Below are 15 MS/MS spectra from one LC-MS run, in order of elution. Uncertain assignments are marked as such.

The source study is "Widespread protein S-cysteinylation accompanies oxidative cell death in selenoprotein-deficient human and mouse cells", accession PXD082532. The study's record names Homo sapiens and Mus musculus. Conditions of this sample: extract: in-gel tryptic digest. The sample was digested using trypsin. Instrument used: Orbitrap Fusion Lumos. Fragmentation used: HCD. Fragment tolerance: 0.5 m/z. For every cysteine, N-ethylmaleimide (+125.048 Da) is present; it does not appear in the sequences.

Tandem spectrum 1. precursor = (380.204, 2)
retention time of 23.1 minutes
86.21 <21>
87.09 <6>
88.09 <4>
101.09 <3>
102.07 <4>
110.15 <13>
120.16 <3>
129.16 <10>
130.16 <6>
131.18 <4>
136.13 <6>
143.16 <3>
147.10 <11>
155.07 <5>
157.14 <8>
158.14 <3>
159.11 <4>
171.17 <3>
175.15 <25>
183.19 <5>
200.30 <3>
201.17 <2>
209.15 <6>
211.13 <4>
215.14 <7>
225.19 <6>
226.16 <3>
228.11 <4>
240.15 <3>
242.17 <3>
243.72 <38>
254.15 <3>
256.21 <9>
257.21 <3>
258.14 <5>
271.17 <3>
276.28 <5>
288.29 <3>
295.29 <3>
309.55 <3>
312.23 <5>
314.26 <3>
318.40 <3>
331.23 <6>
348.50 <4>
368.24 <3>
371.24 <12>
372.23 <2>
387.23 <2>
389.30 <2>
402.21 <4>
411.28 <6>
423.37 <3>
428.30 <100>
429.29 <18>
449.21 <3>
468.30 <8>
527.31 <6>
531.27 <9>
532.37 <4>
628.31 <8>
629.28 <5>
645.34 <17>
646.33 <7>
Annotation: 147.10 (y1), 331.23 (y3), 645.34 (y7), 228.11 (b2), 129.16 (y1-H2O), 628.31 (y7-NH3), 211.13 (b2-NH3), 411.28 (b5-H2O), 371.24 (precursor-H2O++), 86.21 (immonium L/I), 646.33 (y7 isotope)
Proposed sequence: NLGSGSPK 0.85
Calculated monoisotopic mass: 758.3923 Da

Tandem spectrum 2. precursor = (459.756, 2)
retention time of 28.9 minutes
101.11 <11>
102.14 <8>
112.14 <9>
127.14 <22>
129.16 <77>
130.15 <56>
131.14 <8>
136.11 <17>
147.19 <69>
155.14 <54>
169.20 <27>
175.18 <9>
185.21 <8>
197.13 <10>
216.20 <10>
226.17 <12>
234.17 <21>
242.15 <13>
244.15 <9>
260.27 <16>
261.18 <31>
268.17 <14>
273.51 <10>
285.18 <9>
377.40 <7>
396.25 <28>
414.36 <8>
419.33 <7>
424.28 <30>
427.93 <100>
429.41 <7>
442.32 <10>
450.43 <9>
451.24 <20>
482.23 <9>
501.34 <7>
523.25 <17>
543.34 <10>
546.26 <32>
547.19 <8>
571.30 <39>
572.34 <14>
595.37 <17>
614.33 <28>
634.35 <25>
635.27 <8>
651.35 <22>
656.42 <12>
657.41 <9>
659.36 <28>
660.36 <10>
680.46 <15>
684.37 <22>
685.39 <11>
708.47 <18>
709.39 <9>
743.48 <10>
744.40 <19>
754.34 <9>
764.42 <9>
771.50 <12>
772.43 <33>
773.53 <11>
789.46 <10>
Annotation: none made
Proposed sequence: none found

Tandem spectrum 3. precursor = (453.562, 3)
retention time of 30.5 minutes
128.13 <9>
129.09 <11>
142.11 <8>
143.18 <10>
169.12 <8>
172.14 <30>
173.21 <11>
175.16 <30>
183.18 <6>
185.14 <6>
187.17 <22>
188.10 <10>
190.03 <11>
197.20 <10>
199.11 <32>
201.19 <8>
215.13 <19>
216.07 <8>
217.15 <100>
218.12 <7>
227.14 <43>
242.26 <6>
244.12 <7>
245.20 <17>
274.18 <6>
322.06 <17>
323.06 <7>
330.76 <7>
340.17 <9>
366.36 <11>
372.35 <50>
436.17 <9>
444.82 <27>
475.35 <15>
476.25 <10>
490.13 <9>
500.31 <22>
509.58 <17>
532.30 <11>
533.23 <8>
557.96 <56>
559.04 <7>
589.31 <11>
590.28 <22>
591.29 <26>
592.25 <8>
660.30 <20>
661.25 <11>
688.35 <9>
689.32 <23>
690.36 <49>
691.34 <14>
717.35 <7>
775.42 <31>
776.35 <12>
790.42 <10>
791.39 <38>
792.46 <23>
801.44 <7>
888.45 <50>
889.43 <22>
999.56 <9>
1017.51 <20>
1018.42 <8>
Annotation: 175.16 (y1), 532.30 (y4), 660.30 (y5), 330.76 (y5++), 775.42 (y6), 888.45 (y7), 444.82 (y7++), 1017.51 (y8), 509.58 (y8++), 340.17 (y8+++), 557.96 (y9++), 372.35 (y9+++), 245.20 (b2), 500.31 (y8-H2O++), 227.14 (b2-H2O), 217.15 (a2), 661.25 (y5 isotope), 776.35 (y6 isotope), 889.43 (y7 isotope), 1018.42 (y8 isotope)
Proposed sequence: MLPEIDQNKDR 0.90
Calculated monoisotopic mass: 1357.6660 Da

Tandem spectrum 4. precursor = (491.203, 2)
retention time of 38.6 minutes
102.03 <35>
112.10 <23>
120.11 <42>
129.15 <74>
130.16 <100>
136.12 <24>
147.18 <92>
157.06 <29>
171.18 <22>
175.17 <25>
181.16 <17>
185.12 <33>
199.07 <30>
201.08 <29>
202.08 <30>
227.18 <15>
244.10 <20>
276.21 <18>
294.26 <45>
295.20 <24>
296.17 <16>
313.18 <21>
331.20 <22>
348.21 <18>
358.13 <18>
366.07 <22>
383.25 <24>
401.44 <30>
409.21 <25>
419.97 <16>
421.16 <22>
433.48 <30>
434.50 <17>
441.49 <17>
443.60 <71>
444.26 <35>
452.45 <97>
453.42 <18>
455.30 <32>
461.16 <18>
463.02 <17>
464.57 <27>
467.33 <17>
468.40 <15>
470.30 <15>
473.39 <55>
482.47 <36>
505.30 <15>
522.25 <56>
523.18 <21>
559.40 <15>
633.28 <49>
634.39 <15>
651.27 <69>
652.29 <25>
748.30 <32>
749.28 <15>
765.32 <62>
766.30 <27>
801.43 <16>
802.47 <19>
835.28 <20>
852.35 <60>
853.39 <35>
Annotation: 147.18 (y1), 294.26 (y2), 522.25 (y3), 651.27 (y4), 765.32 (y5), 383.25 (y5++), 852.35 (y6), 130.16 (b1), 331.20 (b3), 835.28 (b6), 129.15 (y1-H2O), 276.21 (y2-H2O), 199.07 (b2-H2O), 313.18 (b3-H2O), 102.03 (a1), 482.47 (precursor-H2O++), 120.11 (immonium F), 523.18 (y3 isotope), 652.29 (y4 isotope), 766.30 (y5 isotope), 853.39 (y6 isotope)
Proposed sequence: (ac)-SSNECFK 0.99
Calculated monoisotopic mass: 980.3909 Da

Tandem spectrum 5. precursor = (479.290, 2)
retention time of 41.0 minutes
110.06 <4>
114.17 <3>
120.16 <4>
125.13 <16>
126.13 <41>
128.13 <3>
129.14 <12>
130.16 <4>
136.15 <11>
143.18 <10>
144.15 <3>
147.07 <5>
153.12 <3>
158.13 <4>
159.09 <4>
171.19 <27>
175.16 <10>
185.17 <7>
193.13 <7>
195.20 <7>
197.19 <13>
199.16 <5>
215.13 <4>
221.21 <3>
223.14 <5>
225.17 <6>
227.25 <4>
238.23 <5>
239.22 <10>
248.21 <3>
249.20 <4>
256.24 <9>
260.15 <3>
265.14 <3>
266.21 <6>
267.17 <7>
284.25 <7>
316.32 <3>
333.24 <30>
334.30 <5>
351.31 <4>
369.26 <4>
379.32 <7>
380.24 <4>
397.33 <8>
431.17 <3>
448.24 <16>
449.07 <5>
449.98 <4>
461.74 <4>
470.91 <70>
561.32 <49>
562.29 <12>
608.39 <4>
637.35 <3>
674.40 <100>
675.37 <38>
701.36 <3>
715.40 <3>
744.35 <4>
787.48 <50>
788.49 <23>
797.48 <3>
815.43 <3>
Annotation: 175.16 (y1), 674.40 (y6), 787.48 (y7), 171.19 (b2), 284.25 (b3), 158.13 (y1-NH3), 153.12 (b2-H2O), 266.21 (b3-H2O), 143.18 (a2), 256.24 (a3), 675.37 (y6 isotope), 788.49 (y7 isotope)
Proposed sequence: GILTSTPIR 0.40; else IALVITDGR 0.10
The evidence is split between these peptides.

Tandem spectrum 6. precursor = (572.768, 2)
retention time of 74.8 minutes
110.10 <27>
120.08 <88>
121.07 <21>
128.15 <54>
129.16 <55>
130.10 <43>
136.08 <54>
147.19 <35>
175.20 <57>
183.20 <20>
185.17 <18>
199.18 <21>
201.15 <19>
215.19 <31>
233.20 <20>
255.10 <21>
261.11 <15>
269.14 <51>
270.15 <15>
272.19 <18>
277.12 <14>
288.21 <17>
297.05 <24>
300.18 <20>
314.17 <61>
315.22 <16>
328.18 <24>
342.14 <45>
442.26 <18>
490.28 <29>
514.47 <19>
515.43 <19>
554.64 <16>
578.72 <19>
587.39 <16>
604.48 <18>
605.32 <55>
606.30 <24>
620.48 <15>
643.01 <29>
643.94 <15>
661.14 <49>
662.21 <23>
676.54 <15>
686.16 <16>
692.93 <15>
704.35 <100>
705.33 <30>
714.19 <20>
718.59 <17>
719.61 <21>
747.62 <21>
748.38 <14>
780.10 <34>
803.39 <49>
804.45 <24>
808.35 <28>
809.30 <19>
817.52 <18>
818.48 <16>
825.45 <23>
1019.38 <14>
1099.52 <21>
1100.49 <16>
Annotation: 175.20 (y1), 490.28 (y4), 605.32 (y5), 704.35 (y6), 803.39 (y7), 342.14 (b2), 272.19 (y2-H2O), 201.15 (a1), 314.17 (a2), 606.30 (y5 isotope), 705.33 (y6 isotope), 804.45 (y7 isotope)
Proposed sequence: CLVVDEADR 0.99
Calculated monoisotopic mass: 1143.5230 Da; From protein: ATP-dependent RNA helicase DDX24 (DDX24, Q9GZR7)

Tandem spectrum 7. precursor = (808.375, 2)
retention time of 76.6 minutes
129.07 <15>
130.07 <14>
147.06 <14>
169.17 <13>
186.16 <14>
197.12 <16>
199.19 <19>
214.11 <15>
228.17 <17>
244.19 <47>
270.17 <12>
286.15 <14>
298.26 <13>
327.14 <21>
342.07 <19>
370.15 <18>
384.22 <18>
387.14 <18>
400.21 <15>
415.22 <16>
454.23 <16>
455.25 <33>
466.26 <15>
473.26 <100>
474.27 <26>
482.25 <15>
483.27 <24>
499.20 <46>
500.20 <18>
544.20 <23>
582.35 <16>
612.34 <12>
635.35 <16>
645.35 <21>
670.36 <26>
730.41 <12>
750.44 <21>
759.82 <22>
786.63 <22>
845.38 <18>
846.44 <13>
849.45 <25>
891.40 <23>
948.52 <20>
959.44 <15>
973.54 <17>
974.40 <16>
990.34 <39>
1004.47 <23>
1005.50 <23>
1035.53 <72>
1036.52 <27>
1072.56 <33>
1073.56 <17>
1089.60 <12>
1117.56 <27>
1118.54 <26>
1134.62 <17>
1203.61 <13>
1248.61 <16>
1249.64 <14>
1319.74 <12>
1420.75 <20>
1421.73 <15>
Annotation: 147.06 (y1), 244.19 (y2), 730.41 (y7), 845.38 (y8), 973.54 (y9), 1072.56 (y10), 415.22 (b2), 544.20 (b3), 129.07 (y1-H2O), 387.14 (a2), 846.44 (y8 isotope), 1073.56 (y10 isotope)
Proposed sequence: CWEVQDSGQTIPK 0.90
Calculated monoisotopic mass: 1614.7348 Da

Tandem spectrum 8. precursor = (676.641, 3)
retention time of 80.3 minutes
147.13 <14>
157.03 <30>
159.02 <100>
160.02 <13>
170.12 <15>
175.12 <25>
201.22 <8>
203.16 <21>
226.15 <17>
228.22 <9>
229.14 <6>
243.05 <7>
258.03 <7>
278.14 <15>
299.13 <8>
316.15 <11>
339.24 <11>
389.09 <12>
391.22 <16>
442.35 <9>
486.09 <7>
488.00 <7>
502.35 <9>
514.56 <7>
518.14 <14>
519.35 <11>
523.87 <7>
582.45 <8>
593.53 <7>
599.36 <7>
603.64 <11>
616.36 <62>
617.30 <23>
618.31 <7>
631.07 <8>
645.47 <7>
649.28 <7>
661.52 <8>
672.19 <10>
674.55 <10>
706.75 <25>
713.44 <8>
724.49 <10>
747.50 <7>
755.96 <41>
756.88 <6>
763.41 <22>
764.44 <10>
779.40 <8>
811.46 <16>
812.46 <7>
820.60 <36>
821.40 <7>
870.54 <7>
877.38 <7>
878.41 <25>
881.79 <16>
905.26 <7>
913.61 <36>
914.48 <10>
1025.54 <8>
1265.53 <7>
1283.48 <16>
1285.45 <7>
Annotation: 147.13 (y1), 278.14 (y2), 391.22 (y3), 616.36 (y5), 763.41 (y6), 878.41 (y7), 1025.54 (y8), 1283.48 (y10), 755.96 (y12++), 820.60 (y13++), 913.61 (y14++), 203.16 (b2), 389.09 (b3), 518.14 (b4), 502.35 (b8++), 1265.53 (b10), 175.12 (a2), 706.75 (b11++ or y11++), 159.02 (immonium W), 764.44 (y6 isotope)
Proposed sequence: SDWEVKEEM(ox)DFPQLMK 0.99
Calculated monoisotopic mass: 2026.9016 Da

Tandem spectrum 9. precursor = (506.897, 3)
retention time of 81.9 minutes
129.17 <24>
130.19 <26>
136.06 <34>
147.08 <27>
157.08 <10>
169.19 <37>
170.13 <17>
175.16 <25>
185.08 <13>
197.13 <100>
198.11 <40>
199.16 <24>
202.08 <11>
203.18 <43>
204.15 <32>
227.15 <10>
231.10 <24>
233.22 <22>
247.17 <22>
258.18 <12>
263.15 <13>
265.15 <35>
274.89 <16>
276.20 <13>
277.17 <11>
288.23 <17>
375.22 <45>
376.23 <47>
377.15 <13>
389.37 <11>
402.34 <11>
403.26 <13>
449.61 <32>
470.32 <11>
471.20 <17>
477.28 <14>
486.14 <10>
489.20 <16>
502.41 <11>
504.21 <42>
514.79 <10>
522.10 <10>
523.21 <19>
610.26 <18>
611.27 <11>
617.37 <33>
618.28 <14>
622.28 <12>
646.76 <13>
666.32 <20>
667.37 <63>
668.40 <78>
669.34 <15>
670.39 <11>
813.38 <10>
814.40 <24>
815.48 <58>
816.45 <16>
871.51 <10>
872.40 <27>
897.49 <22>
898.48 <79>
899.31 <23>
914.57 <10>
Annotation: none made
Proposed sequence: not identified

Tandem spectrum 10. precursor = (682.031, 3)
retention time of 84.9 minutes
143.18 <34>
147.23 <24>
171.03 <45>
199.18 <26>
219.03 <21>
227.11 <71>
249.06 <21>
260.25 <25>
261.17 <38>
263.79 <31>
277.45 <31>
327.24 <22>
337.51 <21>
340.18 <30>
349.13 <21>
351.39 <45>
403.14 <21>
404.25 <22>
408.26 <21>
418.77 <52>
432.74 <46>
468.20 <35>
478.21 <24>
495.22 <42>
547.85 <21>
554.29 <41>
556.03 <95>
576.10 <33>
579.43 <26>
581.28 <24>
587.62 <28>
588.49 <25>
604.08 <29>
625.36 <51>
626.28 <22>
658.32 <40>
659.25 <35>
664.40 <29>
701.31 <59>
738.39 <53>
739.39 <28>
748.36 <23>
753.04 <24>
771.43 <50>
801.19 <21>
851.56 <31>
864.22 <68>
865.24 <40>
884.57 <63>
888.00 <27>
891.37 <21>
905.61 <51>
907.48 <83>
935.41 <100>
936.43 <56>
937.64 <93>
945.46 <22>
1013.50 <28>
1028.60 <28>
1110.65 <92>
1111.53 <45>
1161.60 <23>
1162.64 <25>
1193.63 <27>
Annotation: 147.23 (y1), 349.13 (y3), 478.21 (y4), 625.36 (y5), 738.39 (y6), 851.56 (y7), 864.22 (y15++), 937.64 (y16++), 171.03 (b2), 771.43 (b7), 945.46 (b9), 1193.63 (b11), 1028.60 (b10-H2O), 143.18 (a2), 626.28 (y5 isotope), 739.39 (y6 isotope)
Proposed sequence: AVFLRPSSSTM(ox)ILFETTK 0.99
Calculated monoisotopic mass: 2043.0711 Da; From protein: Uncharacterized protein KIAA1671 (KIAA1671, Q9BY89)

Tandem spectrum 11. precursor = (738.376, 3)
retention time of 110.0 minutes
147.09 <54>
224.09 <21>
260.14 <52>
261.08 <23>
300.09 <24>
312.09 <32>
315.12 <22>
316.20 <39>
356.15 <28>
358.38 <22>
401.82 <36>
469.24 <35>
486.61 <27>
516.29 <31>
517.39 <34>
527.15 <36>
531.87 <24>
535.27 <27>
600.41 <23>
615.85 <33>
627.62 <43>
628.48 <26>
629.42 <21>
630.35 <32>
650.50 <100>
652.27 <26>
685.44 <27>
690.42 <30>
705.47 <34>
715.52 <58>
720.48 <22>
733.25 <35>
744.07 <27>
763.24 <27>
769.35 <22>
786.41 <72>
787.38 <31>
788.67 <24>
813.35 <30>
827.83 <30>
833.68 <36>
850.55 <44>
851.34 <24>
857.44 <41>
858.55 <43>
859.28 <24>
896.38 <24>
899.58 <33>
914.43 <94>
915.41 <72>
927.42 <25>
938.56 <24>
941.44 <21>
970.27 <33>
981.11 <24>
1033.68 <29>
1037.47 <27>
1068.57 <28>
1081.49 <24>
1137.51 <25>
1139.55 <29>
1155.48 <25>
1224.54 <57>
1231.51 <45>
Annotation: none made
Proposed sequence: not identified

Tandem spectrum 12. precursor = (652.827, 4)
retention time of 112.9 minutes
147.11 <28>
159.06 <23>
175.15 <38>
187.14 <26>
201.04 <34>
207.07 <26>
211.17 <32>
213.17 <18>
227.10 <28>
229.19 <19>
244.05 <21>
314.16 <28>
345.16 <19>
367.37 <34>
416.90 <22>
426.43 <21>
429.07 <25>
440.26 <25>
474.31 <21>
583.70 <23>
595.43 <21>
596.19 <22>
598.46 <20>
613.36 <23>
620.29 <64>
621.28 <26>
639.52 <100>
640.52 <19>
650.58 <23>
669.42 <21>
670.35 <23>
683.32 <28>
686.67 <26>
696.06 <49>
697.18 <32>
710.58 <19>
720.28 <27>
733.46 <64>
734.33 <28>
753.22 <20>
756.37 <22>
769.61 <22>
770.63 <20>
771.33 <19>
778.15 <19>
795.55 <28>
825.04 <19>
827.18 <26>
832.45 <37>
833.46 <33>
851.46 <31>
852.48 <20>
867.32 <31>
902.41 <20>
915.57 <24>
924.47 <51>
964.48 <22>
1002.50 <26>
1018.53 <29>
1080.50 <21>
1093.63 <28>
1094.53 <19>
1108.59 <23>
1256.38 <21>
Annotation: 147.11 (y1), 620.29 (y5), 733.46 (y6), 367.37 (y6++), 832.45 (y7), 416.90 (y7++), 1018.53 (y9), 1108.59 (b9), 314.16 (b3-H2O), 670.35 (b6-H2O), 175.15 (a2), 1080.50 (a9), 621.28 (y5 isotope), 734.33 (y6 isotope)
Proposed sequence: TTEQDLKEYFSTFGEVLM(ox)VQVK 0.90
Calculated monoisotopic mass: 2607.2778 Da; From protein: TAR DNA-binding protein 43 (TARDBP, Q13148)

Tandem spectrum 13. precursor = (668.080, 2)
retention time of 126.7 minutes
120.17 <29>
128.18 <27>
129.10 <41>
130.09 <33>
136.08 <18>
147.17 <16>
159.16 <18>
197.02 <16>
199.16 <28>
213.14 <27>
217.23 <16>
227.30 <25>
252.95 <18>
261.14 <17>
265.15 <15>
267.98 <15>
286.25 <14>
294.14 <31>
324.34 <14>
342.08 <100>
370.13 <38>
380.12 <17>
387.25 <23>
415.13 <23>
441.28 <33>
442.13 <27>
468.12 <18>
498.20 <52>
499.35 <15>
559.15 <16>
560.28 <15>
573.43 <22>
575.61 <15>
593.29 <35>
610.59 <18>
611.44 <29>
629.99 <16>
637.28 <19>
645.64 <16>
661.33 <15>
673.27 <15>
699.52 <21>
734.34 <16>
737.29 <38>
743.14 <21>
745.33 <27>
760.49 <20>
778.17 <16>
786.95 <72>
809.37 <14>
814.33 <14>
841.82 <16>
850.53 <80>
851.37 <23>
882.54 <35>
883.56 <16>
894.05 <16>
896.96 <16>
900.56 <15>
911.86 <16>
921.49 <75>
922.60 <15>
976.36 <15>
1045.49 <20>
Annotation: none made
Proposed sequence: none found

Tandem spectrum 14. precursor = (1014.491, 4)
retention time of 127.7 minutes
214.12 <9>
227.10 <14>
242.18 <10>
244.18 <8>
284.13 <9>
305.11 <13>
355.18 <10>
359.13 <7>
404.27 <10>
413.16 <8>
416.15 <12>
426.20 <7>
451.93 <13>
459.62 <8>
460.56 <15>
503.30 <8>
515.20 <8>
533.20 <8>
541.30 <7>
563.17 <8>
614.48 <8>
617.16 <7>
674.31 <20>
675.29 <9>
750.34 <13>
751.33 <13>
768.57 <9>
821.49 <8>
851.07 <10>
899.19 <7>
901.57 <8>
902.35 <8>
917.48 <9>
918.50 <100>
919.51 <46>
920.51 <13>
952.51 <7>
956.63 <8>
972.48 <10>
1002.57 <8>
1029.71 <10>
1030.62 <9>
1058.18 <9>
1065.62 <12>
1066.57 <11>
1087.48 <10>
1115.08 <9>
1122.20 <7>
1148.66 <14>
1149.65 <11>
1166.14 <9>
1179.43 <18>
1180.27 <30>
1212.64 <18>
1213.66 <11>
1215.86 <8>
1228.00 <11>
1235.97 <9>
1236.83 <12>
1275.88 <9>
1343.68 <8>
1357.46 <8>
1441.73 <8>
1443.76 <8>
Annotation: 305.11 (y3), 404.27 (y4), 503.30 (y5), 617.16 (y6), 674.31 (y7), 821.49 (y8), 918.50 (y9), 1065.62 (y10), 533.20 (y10++), 1212.64 (y11), 1343.68 (y12), 284.13 (b3), 413.16 (b4), 541.30 (b6), 1441.73 (b13), 1058.18 (b19++), 1179.43 (b21++), 1235.97 (b22++), 901.57 (y9-NH3), 750.34 (b8-H2O), 675.29 (y7 isotope), 919.51 (y9 isotope), 1213.66 (y11 isotope)
Proposed sequence: EGPEGANLFIYHLPQEFGDQDLLQMFM(ox)PFGNVVSAK 0.98
Calculated monoisotopic mass: 4053.9281 Da

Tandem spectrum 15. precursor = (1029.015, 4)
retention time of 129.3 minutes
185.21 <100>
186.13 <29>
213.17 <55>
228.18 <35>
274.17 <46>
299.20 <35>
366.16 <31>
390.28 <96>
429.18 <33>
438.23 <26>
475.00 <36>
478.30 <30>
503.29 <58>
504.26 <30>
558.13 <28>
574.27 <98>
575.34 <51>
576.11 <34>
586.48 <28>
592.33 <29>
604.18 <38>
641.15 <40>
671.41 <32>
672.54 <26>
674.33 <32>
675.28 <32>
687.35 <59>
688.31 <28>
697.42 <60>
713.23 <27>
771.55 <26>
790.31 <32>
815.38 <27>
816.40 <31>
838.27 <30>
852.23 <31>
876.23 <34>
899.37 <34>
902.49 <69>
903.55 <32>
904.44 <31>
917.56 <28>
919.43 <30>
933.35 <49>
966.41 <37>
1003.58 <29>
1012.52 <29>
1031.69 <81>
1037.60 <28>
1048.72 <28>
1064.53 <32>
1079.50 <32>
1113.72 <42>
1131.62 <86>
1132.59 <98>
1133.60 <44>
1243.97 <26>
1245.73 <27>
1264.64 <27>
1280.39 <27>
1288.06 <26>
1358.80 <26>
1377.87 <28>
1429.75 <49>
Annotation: 390.28 (y3), 503.29 (y4), 574.27 (y5), 815.38 (y7), 902.49 (y8), 1131.62 (y10), 1358.80 (y12), 1429.75 (y13), 213.17 (b2), 816.40 (b7), 917.56 (b8), 1064.53 (b9), 1012.52 (y9-H2O), 1245.73 (y22-H2O++), 899.37 (b8-H2O), 185.21 (a2), 687.35 (b6 or y6), 903.55 (y8 isotope)
Proposed sequence: IVPDDFETM(ox)LNSNINDLLM(ox)VTYLANLTQSQIALNEK 0.90
Calculated monoisotopic mass: 4112.0334 Da